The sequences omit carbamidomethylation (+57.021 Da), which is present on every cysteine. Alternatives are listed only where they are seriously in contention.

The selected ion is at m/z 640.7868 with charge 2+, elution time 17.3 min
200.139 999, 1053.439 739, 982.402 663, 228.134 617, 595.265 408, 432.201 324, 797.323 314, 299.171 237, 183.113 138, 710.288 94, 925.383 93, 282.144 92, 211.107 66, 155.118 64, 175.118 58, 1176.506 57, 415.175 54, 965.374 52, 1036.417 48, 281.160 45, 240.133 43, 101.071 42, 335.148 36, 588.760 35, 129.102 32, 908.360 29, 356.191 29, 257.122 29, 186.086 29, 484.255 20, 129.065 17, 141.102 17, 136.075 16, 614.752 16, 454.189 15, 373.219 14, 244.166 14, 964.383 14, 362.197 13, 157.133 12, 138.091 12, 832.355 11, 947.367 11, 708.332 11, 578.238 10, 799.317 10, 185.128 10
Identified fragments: 175.118 = y1 +R, 335.148 = y2 +C, 432.201 = y3 +P, 595.265 = y4 +Y, 710.288 = y5 +D, 797.323 = y6 +S, 925.383 = y7 +Q, 982.402 = y8 +G, 1053.439 = y9 +A, 228.134 = b2 +NL, 299.171 = b3 +A, 356.191 = b4 +G, 484.255 = b5 +Q, 415.175 = y3-NH3, 578.238 = y4-NH3, 908.360 = y7-NH3, 454.189 = y7-H2O²⁺, 964.383 = y8-H2O, 965.374 = y8-NH3, 1036.417 = y9-NH3, 211.107 = b2-NH3, 281.160 = b3-H2O, 282.144 = b3-NH3, 200.139 = a2, 129.065 = internal AG, 157.133 = internal LA-CO, 185.128 = internal LA, 186.086 = internal GQ, 257.122 = internal AGQ, 101.071 = Q immonium, 136.075 = Y immonium
Match: NLAGQSDYPCR, probability 99%
Modified residues: only the fixed ones; Chemical formula: C52H81N17O19S; Bonds covered: 9 of 10

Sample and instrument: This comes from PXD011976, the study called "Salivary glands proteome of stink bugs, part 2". The material is from Nezara viridula. Sample conditions: material: salivary glands; sex and stage: mature female; extract: soluble protein extract, trypsin digest. Digestion: trypsin. Instrument used: Q Exactive Plus.